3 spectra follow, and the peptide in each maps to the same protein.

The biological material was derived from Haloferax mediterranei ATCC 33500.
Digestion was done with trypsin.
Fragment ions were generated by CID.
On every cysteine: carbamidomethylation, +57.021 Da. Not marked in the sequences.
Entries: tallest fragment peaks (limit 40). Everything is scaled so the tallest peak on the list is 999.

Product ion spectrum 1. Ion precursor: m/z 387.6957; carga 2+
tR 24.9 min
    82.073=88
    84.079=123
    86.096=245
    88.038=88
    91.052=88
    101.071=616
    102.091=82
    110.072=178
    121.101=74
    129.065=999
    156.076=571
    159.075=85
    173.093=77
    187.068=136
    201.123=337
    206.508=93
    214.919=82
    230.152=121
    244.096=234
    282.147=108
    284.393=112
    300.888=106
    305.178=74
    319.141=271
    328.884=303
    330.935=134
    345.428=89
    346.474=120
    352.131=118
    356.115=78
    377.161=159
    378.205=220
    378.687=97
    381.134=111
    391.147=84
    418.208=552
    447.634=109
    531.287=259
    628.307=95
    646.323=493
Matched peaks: 156.08 [y1]; 319.14 [y2]; 418.21 [y3]; 531.29 [y4]; 646.32 [y5]; 129.07 [b2]; 244.10 [b3]; 628.31 [y5-H2O]; 101.07 [a2]; 378.69 [precursor-H2O 2+]; 86.10 [immonium L/I]; 88.04 [immonium D]; 110.07 [immonium H]
Match: GADIVYH (confident, 98%)

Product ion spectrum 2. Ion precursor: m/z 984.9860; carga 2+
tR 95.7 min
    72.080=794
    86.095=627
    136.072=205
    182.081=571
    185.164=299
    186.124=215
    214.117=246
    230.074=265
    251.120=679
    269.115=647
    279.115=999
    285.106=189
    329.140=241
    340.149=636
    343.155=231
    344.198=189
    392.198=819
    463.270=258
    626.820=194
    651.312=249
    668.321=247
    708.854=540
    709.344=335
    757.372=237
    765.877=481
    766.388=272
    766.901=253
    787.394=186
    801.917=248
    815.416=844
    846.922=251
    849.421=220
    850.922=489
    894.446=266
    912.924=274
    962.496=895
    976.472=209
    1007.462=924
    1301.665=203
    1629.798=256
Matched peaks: 182.08 [y1]; 269.12 [y2]; 340.15 [y3]; 1007.46 [y9]; 279.12 [b2]; 392.20 [b3]; 849.42 [b7]; 962.50 [b8]; 1301.67 [b11]; 708.85 [b12 2+]; 765.88 [b13 2+]; 1629.80 [b14]; 815.42 [b14 2+]; 850.92 [b15 2+]; 894.45 [b16 2+]; 757.37 [b13-NH3 2+]; 251.12 [a2]; 976.47 [precursor-NH3 2+]; 186.12 [int(NV-CO)]; 214.12 [int(NV)]; 230.07 [int(DN)]; 344.20 [int(MLV)]; 668.32 [int(PELDNV)]; 72.08 [immonium V]; 86.10 [immonium L/I]
Match: FMLVDDKLPELDNVASY (confident, 99%)

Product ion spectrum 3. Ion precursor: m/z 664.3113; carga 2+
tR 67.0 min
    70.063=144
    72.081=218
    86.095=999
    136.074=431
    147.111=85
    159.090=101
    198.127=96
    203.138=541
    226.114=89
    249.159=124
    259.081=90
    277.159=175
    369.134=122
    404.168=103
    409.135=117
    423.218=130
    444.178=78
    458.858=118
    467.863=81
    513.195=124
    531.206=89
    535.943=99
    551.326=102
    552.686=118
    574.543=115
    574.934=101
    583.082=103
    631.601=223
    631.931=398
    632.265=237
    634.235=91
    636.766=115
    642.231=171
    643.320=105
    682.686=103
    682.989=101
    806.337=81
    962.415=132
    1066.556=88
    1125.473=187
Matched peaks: 203.14 [y2]; 423.22 [y4]; 444.18 [b4]; 531.21 [b5]; 806.34 [b7]; 962.42 [b9]; 1125.47 [b10]; 369.13 [b3-H2O]; 513.20 [b5-H2O]; 72.08 [immonium V]; 86.10 [immonium L/I]; 136.07 [immonium Y]
Match: EEQGSFQVGYLA (confident, 99%)

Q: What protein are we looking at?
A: ABC transporter (HFX_1477, I3R4M5).

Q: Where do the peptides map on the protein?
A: FMLVDDKLPELDNVASY (143-159), EEQGSFQVGYLA (163-174), GADIVYH (252-258).

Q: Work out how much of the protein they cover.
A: The sequence coverage is 36 of 374 residues, equal to 10%.